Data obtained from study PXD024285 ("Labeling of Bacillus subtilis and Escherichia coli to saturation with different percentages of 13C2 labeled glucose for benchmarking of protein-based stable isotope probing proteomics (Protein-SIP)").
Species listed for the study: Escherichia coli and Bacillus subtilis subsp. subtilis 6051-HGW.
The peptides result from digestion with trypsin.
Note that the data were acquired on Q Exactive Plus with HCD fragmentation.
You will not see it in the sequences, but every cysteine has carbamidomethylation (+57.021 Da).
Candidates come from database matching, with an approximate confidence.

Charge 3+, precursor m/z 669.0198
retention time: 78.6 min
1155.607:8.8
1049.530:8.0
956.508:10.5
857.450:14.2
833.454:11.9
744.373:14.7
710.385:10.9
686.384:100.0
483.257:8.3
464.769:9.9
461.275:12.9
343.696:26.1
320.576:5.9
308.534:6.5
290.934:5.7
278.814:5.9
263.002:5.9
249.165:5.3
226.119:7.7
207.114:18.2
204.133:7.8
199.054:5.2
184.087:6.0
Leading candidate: IPDRVEFVESFPQTGVGK
Match confidence: 0.90
Also possible: -
Molecular formula: C91H141N23O28
Calculated monoisotopic mass: 2004.0316 Da
Backbone bonds with an ion: 7 of 17
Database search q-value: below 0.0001
Organism: Bacillus subtilis
Order not shown by the fragments: I1-E6, E9-S10, P12-Q13, T14-V16, G17-K18
Annotation: [(204.133, "y2"), (226.119, "int(PQ)"), (343.696, "y7++"), (461.275, "y5"), (483.257, "int(PQTGV)"), (686.384, "y7"), (710.385, "b6"), (744.373, "int(PDRVEF)"), (833.454, "y8"), (857.450, "b7"), (956.508, "b8"), (1049.530, "y10")]